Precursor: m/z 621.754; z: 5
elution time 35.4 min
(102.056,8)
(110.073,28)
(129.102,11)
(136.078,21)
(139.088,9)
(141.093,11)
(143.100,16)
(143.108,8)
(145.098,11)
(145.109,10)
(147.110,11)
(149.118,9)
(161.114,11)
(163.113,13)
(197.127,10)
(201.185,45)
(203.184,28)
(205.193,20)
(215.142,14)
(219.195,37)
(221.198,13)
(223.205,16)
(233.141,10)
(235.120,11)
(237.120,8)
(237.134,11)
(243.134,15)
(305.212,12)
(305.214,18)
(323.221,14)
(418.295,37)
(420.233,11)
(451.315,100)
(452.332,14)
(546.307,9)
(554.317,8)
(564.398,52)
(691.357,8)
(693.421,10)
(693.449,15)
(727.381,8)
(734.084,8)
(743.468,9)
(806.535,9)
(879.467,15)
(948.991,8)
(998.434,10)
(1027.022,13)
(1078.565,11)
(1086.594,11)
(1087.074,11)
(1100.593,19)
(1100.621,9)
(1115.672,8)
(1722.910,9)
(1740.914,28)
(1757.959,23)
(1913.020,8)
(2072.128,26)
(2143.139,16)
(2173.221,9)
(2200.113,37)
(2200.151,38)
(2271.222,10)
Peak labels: y_1 +K(+304.21) at 451.315, y_2 +I at 564.398, y_3 +E at 693.449, y_4 +L at 806.535, b_1 +(+304.21)-I at 418.295, b_12 at 1757.959, b_12²⁺ at 879.467, b_16 at 2072.128, b_16³⁺ at 691.357, b_17 +A at 2143.139, b_18 +G at 2200.151, b_18²⁺ at 1100.593, b_4-NH3 at 743.468, b_12-NH3 at 1740.914, b_14-NH3²⁺ at 948.991, immonium E at 102.056, whole tag at 305.214
Peptide: (+304.21)-IVSRPEELREEDVGTGAGVLEIK(+304.21) - fairly confident, 90%
Calculated mass: 3103.7339 Da
Bond coverage: 9 of 22
Protein: T-complex protein 1 subunit gamma (CCT3, A0ABI7XF76)
Location: 331-353
Precursor neutral mass: 3103.734 Da

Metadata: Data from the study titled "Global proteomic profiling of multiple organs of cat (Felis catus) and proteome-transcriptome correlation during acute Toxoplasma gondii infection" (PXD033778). The sample was taken from Felis catus. The sample: time: 7 days post-infection. The digestion used trypsin. Instrument used: TripleTOF 5600.